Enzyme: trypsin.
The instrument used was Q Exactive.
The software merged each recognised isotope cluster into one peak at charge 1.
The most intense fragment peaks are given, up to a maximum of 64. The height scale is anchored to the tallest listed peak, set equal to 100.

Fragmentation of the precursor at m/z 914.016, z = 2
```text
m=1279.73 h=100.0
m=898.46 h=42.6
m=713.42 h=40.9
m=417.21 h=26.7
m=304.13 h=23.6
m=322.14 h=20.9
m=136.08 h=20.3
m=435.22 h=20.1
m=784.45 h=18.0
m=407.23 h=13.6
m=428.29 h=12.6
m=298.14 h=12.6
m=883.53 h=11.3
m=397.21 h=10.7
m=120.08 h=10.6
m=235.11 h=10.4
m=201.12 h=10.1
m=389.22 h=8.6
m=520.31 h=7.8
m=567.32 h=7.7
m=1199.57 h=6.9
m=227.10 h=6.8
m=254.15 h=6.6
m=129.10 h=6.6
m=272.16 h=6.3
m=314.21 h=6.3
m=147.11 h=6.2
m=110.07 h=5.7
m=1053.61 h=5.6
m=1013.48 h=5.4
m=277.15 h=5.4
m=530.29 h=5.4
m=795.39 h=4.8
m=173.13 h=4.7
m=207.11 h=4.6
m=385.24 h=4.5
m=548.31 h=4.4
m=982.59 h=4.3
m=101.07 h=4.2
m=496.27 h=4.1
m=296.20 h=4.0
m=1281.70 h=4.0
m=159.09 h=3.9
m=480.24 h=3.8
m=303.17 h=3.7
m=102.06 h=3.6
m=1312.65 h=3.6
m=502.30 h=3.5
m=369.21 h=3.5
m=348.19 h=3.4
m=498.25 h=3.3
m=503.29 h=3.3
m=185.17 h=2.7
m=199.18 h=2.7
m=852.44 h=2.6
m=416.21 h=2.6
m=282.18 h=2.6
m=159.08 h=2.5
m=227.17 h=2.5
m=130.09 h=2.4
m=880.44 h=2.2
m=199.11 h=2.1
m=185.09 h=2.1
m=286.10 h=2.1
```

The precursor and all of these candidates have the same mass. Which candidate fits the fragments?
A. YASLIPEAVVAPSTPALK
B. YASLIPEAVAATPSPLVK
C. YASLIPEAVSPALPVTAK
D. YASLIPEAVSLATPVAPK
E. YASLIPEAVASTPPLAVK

A. Tally of matched b and y ions: 11 for A, 9 for B, 9 for C, 9 for D and 9 for E.

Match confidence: very strong, 99%
Marked peaks: {"y(13)": 1279.73, "y(7)": 713.42, "b(4)-18": 417.21, "b(3)-18": 304.13, "b(3)": 322.14, "imm Y": 136.08, "b(4)": 435.22, "y(8)": 784.45, "a(4)": 407.23, "y(4)": 428.29, "internal-PEA": 298.14, "y(9)": 883.53, "internal-PEAV": 397.21, "b(2)": 235.11, "internal-SL": 201.12, "a(5)": 520.31, "internal-PEAVVA": 567.32, "internal-PE": 227.10, "internal-ASL-18": 254.15, "y(1)-18": 129.10, "internal-ASL": 272.16, "y(3)-17": 314.21, "y(1)": 147.11, "b(5)-18": 530.29, "internal-SL-28": 173.13, "a(2)": 207.11, "internal-ASLI": 385.24, "b(5)": 548.31, "y(10)": 982.59, "internal-PEAVV": 496.27, "imm E": 102.06, "internal-LI-28": 199.18, "internal-PAL": 282.18, "internal-AS": 159.08, "internal-LI": 227.17, "y(1)-17": 130.09, "internal-TP": 199.11, "internal-PS": 185.09}